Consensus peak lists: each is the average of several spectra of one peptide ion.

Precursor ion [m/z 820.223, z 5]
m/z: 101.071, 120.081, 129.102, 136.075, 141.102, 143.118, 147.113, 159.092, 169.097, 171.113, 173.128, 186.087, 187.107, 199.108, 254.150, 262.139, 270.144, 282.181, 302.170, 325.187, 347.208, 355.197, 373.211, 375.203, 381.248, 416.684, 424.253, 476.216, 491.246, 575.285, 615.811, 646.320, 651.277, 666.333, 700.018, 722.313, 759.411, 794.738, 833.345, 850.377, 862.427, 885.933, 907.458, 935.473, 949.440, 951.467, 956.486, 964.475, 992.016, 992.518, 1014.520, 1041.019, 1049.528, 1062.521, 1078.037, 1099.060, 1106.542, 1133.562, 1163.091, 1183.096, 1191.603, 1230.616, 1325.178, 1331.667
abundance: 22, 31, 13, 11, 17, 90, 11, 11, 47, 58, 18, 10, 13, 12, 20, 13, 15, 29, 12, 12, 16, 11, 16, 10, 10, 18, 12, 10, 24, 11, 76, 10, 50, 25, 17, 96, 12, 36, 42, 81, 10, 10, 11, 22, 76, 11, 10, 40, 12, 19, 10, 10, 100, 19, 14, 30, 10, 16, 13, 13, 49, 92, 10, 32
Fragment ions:
y_1 +K	147.113
y_2 +D	262.139
y_4 +TQ	491.246
y_5 +C(+57.02)	651.277
y_6 +A	722.313
y_7 +Q	850.377
y_8 +V	949.440
y_9 +I	1062.521
y_10 +A	1133.562
y_12 +TP	1331.667
y_12^2	666.333
b_2 +AV	171.113
b_4 +GF	375.203
b_6 +AE	575.285
b_7 +A	646.320
b_8 +L	759.411
b_12	1230.616
b_12^2	615.811
b_17^2	885.933
b_18^2 +V	935.473
b_19^2 +L	992.016
b_20^2 +D	1049.528
b_20^3	700.018
b_21^2 +V	1099.060
b_22^2 +Q	1163.091
b_23^2 +G	1191.603
b_23^3	794.738
y_1-H2O	129.102
y_7-NH3	833.345
y_7-H2O^2	416.684
b_20-NH3^2	1041.019
b_23-NH3^2	1183.096
b_26-H2O^2	1325.178
a_2	143.118
a_4	347.208
PA-CO internal	141.102
PA internal	169.097
QG internal	186.087
TP internal	199.108
TPA internal	270.144
PAI internal	282.181
TVT internal	302.170
KPE internal	355.197
ATVT internal	373.211
PAIV internal	381.248
immonium Q	101.071
immonium F	120.081
b_19^2 iso1	992.518
Call: AVGFAEALNNKDKPEDAVLDVQGIATVTPAIVQAC(+57.02)TQDK
Posterior probability: 0.99
Mods: carbamidomethylation on C35; Formula: C177H290N48O61S; Intensity explained: 87%; Backbone bonds with an ion: 23 of 38

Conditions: The origin of the sample is Escherichia coli. Ions fragmented via HCD.